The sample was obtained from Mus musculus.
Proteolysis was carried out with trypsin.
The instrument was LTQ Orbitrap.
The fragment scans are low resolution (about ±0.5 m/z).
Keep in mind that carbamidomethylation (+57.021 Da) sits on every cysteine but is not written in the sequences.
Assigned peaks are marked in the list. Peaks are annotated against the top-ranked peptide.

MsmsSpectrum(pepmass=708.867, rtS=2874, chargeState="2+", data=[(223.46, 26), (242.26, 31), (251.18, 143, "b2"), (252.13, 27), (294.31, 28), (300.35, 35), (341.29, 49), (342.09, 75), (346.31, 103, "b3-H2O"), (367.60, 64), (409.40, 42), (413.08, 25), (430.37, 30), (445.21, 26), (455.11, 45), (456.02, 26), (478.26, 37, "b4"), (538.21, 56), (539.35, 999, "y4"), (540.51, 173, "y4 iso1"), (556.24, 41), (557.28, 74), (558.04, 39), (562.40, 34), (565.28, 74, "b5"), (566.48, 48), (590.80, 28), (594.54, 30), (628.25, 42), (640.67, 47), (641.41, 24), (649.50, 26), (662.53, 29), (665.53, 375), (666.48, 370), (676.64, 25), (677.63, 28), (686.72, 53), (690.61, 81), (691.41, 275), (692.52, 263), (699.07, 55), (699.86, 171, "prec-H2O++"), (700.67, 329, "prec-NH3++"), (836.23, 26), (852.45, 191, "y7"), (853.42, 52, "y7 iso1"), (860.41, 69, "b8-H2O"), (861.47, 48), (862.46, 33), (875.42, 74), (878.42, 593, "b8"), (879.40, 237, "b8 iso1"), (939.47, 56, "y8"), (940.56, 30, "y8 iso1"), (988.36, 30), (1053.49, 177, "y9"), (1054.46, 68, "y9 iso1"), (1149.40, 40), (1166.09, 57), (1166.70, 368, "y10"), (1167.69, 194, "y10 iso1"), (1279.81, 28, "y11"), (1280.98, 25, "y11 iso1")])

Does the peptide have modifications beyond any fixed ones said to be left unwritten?
Yes: a heavy SILAC label on R12.

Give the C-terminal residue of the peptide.
Arginine (R)

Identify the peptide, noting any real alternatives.
HLLNSPTDPFNR[+6.0201]
How sure: confident
Other candidates: -

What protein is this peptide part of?
Ubiquitin conjugation factor E4 B (Ube4b, Q9ES00), residues 1132 to 1143 (other genes whose proteins hold it: 1).